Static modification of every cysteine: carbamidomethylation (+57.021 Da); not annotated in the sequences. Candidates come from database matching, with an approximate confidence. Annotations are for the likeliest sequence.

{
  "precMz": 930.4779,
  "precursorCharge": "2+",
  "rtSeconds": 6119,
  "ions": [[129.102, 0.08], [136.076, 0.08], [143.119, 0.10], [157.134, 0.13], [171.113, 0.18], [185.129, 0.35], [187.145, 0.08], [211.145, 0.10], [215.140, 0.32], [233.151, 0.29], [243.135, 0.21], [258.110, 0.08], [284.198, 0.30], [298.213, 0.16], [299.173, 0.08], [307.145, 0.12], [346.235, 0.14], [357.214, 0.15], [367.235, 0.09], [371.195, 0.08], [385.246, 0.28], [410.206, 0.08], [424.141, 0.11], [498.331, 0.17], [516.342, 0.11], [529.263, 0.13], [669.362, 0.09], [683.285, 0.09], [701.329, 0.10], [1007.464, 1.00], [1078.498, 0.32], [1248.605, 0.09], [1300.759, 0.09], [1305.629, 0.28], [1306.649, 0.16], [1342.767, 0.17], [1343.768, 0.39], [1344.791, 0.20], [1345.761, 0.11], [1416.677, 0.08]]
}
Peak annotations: {"307.145": "y2 +CK", "683.285": "y5 +NFD", "1007.464": "y9", "1078.498": "y10 +A", "1248.605": "y12 +GL", "1305.629": "y13 +G", "185.129": "b2 +AI", "298.213": "b3 +I", "669.362": "b7", "129.102": "y1-H2O", "1416.677": "y14-NH3", "157.134": "a2", "299.173": "int. GGLA", "371.195": "int. IEQ"}
Match: AIIEQGGLAPGGLNFDCK
Conf.: almost certain
Molecular formula: C81H130N22O26S
Matched intensity: 41%
Bond coverage: 9 of 17
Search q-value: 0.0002
Order taken from the database: A1-I2, E4-Q5, P10-L13, N14-D16, C17-K18

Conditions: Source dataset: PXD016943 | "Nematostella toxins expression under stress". Sample from Nematostella vectensis. Sample conditions: material: whole polyps (3 females pooled); strain: North Carolina population; treatment: control (20 °C, normal conditions). Digestion: trypsin. These are HCD spectra acquired on Q Exactive.